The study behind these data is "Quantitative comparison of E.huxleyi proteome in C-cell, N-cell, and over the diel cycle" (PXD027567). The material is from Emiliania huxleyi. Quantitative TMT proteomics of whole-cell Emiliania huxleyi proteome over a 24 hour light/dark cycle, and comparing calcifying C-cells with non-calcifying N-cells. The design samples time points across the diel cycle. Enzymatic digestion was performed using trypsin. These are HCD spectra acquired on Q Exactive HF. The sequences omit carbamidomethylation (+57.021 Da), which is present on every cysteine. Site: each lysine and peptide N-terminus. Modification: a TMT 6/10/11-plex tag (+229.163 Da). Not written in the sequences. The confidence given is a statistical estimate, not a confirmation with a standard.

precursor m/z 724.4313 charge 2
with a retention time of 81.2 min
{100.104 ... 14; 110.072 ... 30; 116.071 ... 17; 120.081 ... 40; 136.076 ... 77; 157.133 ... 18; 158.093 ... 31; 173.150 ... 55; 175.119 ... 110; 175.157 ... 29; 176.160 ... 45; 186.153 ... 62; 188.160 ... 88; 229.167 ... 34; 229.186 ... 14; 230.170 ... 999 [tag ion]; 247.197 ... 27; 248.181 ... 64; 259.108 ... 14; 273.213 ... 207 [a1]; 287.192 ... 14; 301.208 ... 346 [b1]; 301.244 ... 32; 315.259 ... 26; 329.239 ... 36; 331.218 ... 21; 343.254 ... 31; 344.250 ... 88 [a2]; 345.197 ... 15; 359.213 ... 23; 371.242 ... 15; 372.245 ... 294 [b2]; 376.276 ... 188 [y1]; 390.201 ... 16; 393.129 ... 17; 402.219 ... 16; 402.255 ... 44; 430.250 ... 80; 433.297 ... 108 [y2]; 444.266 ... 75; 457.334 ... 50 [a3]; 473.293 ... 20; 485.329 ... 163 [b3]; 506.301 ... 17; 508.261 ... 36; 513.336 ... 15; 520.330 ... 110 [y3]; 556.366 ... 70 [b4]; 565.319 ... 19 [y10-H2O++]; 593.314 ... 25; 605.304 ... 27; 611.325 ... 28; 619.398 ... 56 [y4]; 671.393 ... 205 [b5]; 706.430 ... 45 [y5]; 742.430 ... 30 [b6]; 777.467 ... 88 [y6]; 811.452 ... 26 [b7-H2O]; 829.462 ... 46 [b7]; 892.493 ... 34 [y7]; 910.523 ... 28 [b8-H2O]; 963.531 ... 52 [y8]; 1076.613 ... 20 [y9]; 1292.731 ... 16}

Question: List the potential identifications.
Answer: AALADASVSGK (confidence 0.99)

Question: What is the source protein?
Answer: Uncharacterized protein (EHUX00137_LOCUS45505, A0A7S3TWN4), residues 565 to 575; the same sequence is also encoded elsewhere (other genes: 1).